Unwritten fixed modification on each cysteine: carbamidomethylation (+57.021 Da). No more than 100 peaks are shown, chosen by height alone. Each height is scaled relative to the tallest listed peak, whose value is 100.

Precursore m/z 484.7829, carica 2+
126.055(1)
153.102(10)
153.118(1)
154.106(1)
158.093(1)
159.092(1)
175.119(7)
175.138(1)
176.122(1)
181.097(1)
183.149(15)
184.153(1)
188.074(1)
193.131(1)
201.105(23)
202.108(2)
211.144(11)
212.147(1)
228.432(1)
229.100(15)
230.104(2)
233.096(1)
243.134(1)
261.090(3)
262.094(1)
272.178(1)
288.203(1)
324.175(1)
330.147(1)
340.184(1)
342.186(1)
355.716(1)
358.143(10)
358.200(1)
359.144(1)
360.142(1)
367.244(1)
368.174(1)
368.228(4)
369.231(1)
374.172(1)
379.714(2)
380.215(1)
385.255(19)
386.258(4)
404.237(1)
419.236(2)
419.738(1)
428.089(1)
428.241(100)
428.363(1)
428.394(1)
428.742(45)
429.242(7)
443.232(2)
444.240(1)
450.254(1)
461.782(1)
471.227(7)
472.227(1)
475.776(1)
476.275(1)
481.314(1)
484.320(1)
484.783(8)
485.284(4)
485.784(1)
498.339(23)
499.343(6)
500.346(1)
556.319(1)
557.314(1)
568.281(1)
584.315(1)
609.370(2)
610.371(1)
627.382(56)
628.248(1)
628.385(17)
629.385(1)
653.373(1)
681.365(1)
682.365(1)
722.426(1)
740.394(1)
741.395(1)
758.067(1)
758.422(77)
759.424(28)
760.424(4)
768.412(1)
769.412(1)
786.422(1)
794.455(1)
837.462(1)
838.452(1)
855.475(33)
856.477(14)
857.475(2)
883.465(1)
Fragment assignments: 175.119 is y1, 288.203 is y2, 385.255 is y3, 498.339 is y4, 627.382 is y5, 758.422 is y6, 379.714 is y6 2+, 855.475 is y7, 428.241 is y7 2+, 211.144 is b2, 342.186 is b3, 471.227 is b4, 584.315 is b5, 681.365 is b6, 794.455 is b7, 158.093 is y1-NH3, 367.244 is y3-H2O, 368.228 is y3-NH3, 481.314 is y4-NH3, 609.370 is y5-H2O, 741.395 is y6-NH3, 837.462 is y7-H2O, 838.452 is y7-NH3, 419.236 is y7-H2O 2+, 193.131 is b2-H2O, 324.175 is b3-H2O, 183.149 is a2, 443.232 is a4, 556.319 is a5, 653.373 is a6, 475.776 is precursor-H2O 2+, 484.783 is precursor 2+, 201.105 is PM-CO internal, 229.100 is PM internal, 233.096 is ME-CO internal, 243.134 is EL internal, 261.090 is ME internal, 340.184 is ELP internal, 358.143 is PME internal, 374.172 is MEL internal, 568.281 is PMELP internal, 176.122 is y1 M+1, 184.153 is a2 M+1, 202.108 is PM-CO internal M+1, 212.147 is b2 M+1, 230.104 is PM internal M+1, 262.094 is ME internal M+1, 359.144 is PME internal M+1, 369.231 is y3-NH3 M+1, 380.215 is y6 2+ M+1, 386.258 is y3 M+1, 419.738 is y7-H2O 2+ M+1, 428.742 is y7 2+ M+1, 429.242 is y7 2+ M+2, 472.227 is b4 M+1, 476.275 is precursor-H2O 2+ M+1, 485.284 is precursor 2+ M+1, 485.784 is precursor 2+ M+2, 499.343 is y4 M+1, 500.346 is y4 M+2, 610.371 is y5-H2O M+1, 628.385 is y5 M+1, 629.385 is y5 M+2, 682.365 is b6 M+1, 759.424 is y6 M+1, 760.424 is y6 M+2, 856.477 is y7 M+1, 857.475 is y7 M+2
Putative peptide: LPMELPIR, 0.99
Theoretical neutral mass: 967.5525 Da | Precursor mass error: -1.3 ppm | Explained intensity: 96% | Bonds covered: 7 of 7 | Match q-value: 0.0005

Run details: Derived from Rattus norvegicus. The study profiles the proteins in two decellularized rat-derived scaffolds to judge their capacity to induce vascular regeneration as vascular grafts. It compares a decellularized polycaprolactone fiber skeleton reinforced biotube with decellularized thoracic artery using label-free proteomics. Conditions of this sample: material: decellularized polycaprolactone fiber reinforced biotube. Proteolysis: trypsin. The mass spectrometer used was Orbitrap Fusion, with HCD as the fragmentation method.